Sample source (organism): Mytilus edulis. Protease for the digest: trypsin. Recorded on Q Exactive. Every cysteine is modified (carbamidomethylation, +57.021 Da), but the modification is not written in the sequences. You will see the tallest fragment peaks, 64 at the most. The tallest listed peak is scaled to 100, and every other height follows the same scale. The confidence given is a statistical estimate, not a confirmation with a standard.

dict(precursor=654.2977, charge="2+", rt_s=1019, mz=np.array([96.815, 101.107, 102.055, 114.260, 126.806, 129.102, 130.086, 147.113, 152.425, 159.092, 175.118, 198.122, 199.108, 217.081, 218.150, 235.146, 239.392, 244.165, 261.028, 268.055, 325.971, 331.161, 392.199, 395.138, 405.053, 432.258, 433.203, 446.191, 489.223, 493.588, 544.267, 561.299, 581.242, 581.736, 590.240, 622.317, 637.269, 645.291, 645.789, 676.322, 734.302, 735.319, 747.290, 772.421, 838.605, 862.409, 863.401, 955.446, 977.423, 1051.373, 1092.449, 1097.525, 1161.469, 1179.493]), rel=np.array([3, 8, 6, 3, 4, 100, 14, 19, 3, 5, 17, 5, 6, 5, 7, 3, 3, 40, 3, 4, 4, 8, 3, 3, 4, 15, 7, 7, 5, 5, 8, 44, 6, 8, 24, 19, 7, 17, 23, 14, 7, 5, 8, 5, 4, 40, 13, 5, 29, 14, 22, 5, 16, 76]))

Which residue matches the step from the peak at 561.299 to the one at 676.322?
The match is aspartate (D): gap 115.023, residue mass 115.027.

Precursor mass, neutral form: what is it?
1306.581 Da, i.e. (m/z − 1.00728) × 2.

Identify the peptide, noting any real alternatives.
KSDDWDEREK
Estimated confidence: high
Could also be: none in contention

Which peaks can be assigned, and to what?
[(147.113, "y(1)"), (432.258, "y(3)"), (561.299, "y(4)"), (676.322, "y(5)"), (862.409, "y(6)"), (977.423, "y(7)"), (489.223, "y(7)++"), (1092.449, "y(8)"), (1179.493, "y(9)"), (590.240, "y(9)++"), (331.161, "b(3)"), (446.191, "b(4)"), (747.290, "b(6)"), (1161.469, "b(9)"), (581.242, "b(9)++"), (129.102, "y(1)-H2O"), (130.086, "y(1)-NH3"), (544.267, "y(4)-NH3"), (581.736, "y(9)-NH3++"), (198.122, "b(2)-H2O"), (199.108, "b(2)-NH3"), (101.107, "a(1)"), (645.291, "p-H2O++"), (645.789, "p-NH3++"), (102.055, "E immonium"), (159.092, "W immonium")]